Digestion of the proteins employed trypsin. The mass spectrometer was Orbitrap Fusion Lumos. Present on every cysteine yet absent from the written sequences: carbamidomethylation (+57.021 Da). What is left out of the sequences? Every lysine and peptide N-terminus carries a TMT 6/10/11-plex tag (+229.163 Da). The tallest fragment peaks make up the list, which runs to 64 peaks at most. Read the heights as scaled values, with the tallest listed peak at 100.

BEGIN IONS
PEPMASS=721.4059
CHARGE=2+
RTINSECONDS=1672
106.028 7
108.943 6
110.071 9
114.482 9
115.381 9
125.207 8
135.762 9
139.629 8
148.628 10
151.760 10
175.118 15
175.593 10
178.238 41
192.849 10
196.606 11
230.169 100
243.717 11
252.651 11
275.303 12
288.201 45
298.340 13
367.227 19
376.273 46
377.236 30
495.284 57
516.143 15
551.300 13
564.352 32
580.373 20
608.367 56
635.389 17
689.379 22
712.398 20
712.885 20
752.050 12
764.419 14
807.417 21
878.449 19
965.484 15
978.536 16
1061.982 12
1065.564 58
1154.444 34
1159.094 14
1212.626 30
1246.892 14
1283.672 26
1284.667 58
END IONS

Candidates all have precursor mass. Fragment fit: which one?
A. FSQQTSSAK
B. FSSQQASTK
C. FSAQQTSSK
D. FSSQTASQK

Best fit: B
Compare the matched b and y ions: 4 for A, 10 for B, 4 for C and 5 for D.

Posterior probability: 99%
Peaks accounted for: 376.273 [y1]; 564.352 [y3]; 635.389 [y4]; 978.536 [y7]; 1065.564 [y8]; 377.236 [b1]; 551.300 [b3]; 807.417 [b5]; 878.449 [b6]; 965.484 [b7]; 712.398 [parent-H2O++]; 712.885 [parent-NH3++]; 230.169 [whole tag]